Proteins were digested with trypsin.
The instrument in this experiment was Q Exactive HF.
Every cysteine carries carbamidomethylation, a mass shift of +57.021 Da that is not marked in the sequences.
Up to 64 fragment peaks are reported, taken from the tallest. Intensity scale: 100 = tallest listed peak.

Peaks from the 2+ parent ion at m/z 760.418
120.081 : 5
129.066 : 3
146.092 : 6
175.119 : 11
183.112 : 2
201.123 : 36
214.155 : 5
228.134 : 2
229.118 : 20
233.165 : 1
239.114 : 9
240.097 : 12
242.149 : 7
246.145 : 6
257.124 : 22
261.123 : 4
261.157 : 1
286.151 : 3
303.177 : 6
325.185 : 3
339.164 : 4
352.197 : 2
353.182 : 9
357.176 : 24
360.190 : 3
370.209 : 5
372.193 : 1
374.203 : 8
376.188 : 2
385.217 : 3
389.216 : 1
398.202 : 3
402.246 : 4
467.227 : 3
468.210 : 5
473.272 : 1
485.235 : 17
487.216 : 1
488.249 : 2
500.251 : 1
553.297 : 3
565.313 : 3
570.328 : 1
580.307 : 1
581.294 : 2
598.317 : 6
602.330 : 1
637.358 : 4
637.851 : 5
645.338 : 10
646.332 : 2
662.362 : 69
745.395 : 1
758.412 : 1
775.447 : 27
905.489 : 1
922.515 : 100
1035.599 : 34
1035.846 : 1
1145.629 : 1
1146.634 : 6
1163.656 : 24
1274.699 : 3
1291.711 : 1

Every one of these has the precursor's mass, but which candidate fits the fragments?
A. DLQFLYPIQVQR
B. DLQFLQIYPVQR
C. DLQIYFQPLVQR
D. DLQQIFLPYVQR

D

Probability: 0.99
Annotated peaks:
ion	m/z
imm F	120.081
y1	175.119
a2	201.123
int. LQ-CO	214.155
int. VQ	228.134
b2	229.118
int. IF-CO	233.165
int. LQ	242.149
int. QQ	257.124
int. PY	261.123
int. IF	261.157
y2-NH3	286.151
y2	303.177
b3-H2O	339.164
b3	357.176
int. PYV	360.190
int. LQQ	370.209
y3-NH3	385.217
int. QIF	389.216
y3	402.246
b4-H2O	467.227
b4-NH3	468.210
int. LPYV	473.272
b4	485.235
int. PYVQ	488.249
y4	565.313
a5	570.328
b5-H2O	580.307
b5-NH3	581.294
b5	598.317
y10-NH3++	637.851
y5-NH3	645.338
y5	662.362
b6	745.395
y6-NH3	758.412
y6	775.447
y7-NH3	905.489
y7	922.515
y8	1035.599
y9-NH3	1146.634
y9	1163.656
y10-NH3	1274.699
y10	1291.711